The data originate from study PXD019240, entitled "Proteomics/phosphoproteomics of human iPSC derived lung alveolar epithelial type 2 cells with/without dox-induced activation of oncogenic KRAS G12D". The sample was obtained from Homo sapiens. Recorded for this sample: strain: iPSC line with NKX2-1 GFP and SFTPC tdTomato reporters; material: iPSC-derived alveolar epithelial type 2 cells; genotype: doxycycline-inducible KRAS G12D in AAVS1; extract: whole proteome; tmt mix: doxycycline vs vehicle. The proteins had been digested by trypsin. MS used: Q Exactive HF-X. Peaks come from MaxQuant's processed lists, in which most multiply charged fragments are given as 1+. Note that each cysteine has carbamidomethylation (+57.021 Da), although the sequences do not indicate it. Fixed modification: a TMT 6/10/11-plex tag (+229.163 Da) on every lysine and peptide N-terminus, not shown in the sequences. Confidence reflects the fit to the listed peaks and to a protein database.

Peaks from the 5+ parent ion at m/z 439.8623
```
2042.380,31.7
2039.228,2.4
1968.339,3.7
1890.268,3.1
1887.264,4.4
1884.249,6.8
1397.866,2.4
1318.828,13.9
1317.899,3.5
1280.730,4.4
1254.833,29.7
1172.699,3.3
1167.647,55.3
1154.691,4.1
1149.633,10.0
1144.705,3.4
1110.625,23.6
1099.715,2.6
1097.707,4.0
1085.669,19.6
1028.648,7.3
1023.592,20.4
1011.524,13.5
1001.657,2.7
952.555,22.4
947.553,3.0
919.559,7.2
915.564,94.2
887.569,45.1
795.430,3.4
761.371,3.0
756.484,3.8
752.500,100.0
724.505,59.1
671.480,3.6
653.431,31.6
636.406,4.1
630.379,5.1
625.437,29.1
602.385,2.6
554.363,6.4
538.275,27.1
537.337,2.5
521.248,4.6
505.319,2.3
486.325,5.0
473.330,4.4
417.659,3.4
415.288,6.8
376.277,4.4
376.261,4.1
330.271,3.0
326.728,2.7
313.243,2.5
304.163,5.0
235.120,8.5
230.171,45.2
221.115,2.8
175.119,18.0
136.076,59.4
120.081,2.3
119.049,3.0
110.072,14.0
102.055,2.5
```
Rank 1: RPAVVYIGSAGKPHER
Conf.: firm, 99%
Mods: only the fixed ones | Formula: C93[13C]8H165N27[15N]2O25 | Monoisotopic mass: 2194.2741 Da | Precursor mass error: +0.5 ppm | Share of listed intensity explained: 80% | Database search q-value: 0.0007 | Organism: Homo sapiens | Observed mass: 2194.275 Da | Residues whose order the peaks leave open: R1-A3, G11-K12
Assignments: {"y1": 175.119, "y2": 304.163, "y3++": 221.115, "y4": 538.275, "y6": 952.555, "y7": 1023.592, "y8": 1110.625, "y9": 1167.647, "y10": 1280.730, "b3": 554.363, "b4": 653.431, "b5": 752.500, "b6": 915.564, "b7": 1028.648, "b8": 1085.669, "b9": 1172.699, "y4-NH3": 521.248, "y9-H2O": 1149.633, "b3-NH3": 537.337, "b4-NH3": 636.406, "b9-H2O": 1154.691, "a4": 625.437, "a5": 724.505, "a6": 887.569, "a9": 1144.705, "int(PH)": 235.120, "int(GK)": 415.288, "int(AGK)": 486.325, "imm. E": 102.055, "imm. H": 110.072, "imm. Y": 136.076, "cleaved tag": 230.171}